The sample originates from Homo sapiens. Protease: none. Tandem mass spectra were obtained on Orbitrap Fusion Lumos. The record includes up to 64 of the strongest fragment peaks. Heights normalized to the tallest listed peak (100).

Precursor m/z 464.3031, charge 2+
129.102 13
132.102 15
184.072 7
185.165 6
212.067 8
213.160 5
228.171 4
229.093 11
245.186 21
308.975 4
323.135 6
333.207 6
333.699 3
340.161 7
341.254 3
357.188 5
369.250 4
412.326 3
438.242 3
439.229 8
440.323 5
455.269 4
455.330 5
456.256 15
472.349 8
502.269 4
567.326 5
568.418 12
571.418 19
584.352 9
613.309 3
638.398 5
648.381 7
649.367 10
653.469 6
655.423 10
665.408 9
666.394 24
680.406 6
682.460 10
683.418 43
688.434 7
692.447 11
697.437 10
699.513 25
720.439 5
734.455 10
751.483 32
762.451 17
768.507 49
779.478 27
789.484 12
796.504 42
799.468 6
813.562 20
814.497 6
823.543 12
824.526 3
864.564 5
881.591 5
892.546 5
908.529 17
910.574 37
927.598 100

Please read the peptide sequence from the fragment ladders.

The precursor at m/z 464.3031, charge 2+, has a neutral mass of 926.592 Da.

y-ion series, C-terminus onward, starting at 19.018 (water plus a proton):
y1 132.102: +113.084 = L/I
y2 245.186: +113.084 = L/I
y4 472.349: +227.163 = tentatively K + V, order unknown
y5 571.418: +99.069 = V
y6 699.513: +128.095 = K
y7 813.562: +114.049 = N
Step from the last y ion to MH+: 114.04 = N

b ladder, read from the N-terminal end, beginning with a proton (1.007):
b2 229.093: +228.086 = tentatively M + P, or N + N, order unknown
b3 357.188: +128.095 = K
b4 456.256: +99.068 = V
b5 584.352: +128.096 = K
b6 683.418: +99.066 = V
b7 796.504: +113.086 = L/I
Last b ion to MH+ minus water: 113.08 = L/I

NNKVKVIL matches; calculated mass 926.591 Da. Caveat: nothing in these steps tells L from I.

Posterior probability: 99%
Peaks accounted for: precursor 927.598, a7 768.507, b6 683.418, b7 796.504, b7-NH3 779.478, y6 699.513, b6-NH3 666.394, y2 245.186, y7 813.562, y5 571.418, b4 456.256, y1 132.102, b2 229.093, a6 655.423, b6-H2O 665.408, b5 584.352, y4 472.349, b2-NH3 212.067, b4-NH3 439.229, b3-NH3 340.161, VI-CO internal 185.165, b6-H2O^2+ 333.207, VKVI internal 440.323, b3 357.188, VI internal 213.160, b5-NH3 567.326, KV internal 228.171, KVI internal 341.254, b6-NH3^2+ 333.699, b4-H2O 438.242